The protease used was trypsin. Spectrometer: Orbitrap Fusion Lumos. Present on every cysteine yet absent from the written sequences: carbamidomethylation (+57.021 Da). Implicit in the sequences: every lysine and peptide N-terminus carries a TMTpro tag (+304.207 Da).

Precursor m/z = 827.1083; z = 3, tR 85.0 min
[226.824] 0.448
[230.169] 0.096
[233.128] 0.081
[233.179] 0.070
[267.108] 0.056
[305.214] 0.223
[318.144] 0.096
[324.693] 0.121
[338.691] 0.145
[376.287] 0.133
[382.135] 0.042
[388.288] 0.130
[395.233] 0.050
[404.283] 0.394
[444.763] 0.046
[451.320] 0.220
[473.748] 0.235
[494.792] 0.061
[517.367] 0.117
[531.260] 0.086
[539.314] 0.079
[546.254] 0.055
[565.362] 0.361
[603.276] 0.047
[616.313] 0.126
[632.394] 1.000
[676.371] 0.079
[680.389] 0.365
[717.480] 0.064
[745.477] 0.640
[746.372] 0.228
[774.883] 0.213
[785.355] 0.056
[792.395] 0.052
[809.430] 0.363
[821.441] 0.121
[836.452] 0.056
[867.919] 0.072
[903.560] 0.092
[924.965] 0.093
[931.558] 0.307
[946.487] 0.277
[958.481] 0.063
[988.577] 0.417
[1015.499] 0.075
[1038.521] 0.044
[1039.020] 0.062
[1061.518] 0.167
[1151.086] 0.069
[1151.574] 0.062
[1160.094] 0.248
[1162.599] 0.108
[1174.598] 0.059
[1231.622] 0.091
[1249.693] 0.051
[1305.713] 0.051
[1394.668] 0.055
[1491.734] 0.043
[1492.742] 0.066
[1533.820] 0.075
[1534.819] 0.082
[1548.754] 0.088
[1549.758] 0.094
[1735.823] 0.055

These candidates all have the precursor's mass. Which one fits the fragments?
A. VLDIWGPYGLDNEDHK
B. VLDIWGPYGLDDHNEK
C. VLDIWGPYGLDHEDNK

Best fit: C
Matches (b and y ions) = 23 for A, 23 for B and 25 for C.

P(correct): 99%
Ion assignments: 267.11 (int(HE)), 305.21 (intact tag), 318.14 (int(GPY)), 376.29 (a1), 382.14 (int(DHE)), 404.28 (b1), 451.32 (y1), 473.75 (y5(2+)), 517.37 (b2), 531.26 (y6(2+)), 546.25 (int(PYGLD)), 565.36 (y2), 616.31 (y8(2+)), 632.39 (b3), 680.39 (y3), 717.48 (a4), 745.48 (b4), 746.37 (y10(2+)), 774.88 (y11(2+)), 792.40 (y4-NH3), 809.43 (y4), 867.92 (y12(2+)), 903.56 (a5), 931.56 (b5), 946.49 (y5), 988.58 (b6), 1038.52 (y15(2+)), 1039.02 (y15(2+)+i), 1061.52 (y6), 1174.60 (y7), 1231.62 (y8), 1305.71 (b9), 1491.73 (y10), 1492.74 (y10+i), 1533.82 (b11), 1534.82 (b11+i), 1548.75 (y11), 1549.76 (y11+i)